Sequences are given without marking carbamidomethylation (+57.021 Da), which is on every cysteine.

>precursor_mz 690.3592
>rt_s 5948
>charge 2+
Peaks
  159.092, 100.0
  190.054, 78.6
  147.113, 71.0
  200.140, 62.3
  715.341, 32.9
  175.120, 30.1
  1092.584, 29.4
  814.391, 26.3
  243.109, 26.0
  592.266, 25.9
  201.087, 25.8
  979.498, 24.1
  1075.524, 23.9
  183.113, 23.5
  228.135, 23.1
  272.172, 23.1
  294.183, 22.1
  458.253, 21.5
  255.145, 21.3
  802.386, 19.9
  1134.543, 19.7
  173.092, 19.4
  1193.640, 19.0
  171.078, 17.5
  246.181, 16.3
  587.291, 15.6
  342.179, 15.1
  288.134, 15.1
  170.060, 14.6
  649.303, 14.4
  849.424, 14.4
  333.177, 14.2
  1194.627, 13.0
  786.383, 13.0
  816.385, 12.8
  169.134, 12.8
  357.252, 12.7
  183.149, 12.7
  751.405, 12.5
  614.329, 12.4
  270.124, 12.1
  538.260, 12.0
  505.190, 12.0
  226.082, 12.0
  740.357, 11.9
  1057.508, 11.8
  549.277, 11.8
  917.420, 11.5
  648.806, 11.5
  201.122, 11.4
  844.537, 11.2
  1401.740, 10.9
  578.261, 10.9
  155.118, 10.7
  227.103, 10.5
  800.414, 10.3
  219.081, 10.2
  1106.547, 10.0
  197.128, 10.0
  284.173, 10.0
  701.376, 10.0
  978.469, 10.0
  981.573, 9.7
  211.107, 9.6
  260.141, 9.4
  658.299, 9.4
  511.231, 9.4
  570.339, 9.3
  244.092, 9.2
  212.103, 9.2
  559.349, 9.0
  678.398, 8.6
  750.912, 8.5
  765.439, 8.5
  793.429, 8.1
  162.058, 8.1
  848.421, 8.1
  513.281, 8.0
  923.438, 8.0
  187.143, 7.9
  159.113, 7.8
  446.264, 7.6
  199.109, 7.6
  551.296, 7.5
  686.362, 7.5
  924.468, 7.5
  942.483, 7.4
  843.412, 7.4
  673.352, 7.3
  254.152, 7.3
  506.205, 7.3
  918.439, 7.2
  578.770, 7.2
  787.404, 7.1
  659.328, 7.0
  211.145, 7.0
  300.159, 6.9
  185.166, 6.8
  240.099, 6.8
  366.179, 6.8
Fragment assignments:
147.113 y(1)
159.092 W immonium
246.181 y(2)
260.141 a(2)
270.124 b(2)-H2O
288.134 b(2)
587.291 b(4)
678.398 y(5)
793.429 y(6)
979.498 y(7)
1092.584 y(8)
1106.547 a(8)
1134.543 b(8)
1193.640 y(9)
Top candidate: WTLWDRFEVK (prob. 99%)
Modified residues: none | Mass error: +0.3 ppm | Share of listed intensity explained: 23% | Bonds covered: 7 of 9 | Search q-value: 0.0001 | From protein: E1 ubiquitin-activating enzyme (A0A8R2AJ07) | Protein positions: 943-952 | Protein's organism: Bombyx mori | Measured neutral mass: 1378.704 Da
Another precursor seems to contribute: NLNQVVGFSEHSVVLLGEK, 3+, precursor 690.37. Ions: b(2) 228.135, y(3) 333.177, b(3) 342.179, y(4) 446.264, y(5) 559.349, y(9) 981.573, y(13) 1401.740

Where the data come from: Source species: Bombyx mori. Sample details: material: whole animal; time: egg, freshly laid (white); stage: egg. The digesting enzyme was trypsin. How were the spectra acquired? On Orbitrap Exploris 480, using HCD.